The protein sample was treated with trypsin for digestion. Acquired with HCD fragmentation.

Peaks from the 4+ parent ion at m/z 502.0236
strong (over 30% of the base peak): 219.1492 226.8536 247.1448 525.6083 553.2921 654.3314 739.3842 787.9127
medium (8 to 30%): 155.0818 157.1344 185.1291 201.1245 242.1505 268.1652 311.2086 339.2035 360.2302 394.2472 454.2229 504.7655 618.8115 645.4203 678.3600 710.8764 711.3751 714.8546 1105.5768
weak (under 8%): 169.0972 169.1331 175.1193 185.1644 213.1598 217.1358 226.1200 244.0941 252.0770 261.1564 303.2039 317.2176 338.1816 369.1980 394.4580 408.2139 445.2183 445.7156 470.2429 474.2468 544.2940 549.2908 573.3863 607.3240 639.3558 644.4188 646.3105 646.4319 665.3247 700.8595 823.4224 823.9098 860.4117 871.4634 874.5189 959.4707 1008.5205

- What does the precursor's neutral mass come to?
  2004.065 Da, i.e. (m/z − 1.00728) × 4.

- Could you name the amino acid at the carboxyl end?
  It is lysine (K).

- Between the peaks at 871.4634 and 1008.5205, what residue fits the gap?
  The residue mass of histidine (H) is 137.0589, which matches the gap of 137.0571.

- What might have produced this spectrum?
  FVIAPGLAMPHGRPEEGVK (secure)

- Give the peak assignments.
  525.61 → y15^3
219.15 → a2
739.38 → y14^2
553.29 → y10^2
654.33 → y12^2
247.14 → b2
787.91 → y15^2
155.08 → int PG
1105.58 → y10
618.81 → y11^2
268.17 → int PGL
157.13 → int IA-CO
185.13 → int IA
339.20 → int IAPG
711.38 → y13^2 13C
710.88 → y13^2
504.77 → y9^2
242.15 → int GLA
360.23 → b3
871.46 → y8
823.42 → y16^2
213.16 → int VI
303.20 → y3
226.12 → int APG
544.29 → y10-H2O^2
369.20 → y10^3
470.24 → int PGLAM
185.16 → int VI-CO
169.10 → int AP
1008.52 → y9
549.29 → y16^3
474.25 → y13^3

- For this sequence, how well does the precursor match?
  We calculate m/z 502.0227, so the error is +1.9 ppm.

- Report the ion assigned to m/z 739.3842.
  The peak at m/z 739.3842 belongs to y14^2, i.e. the last 14 residues (GLAMPHGRPEEGVK), charge 2+.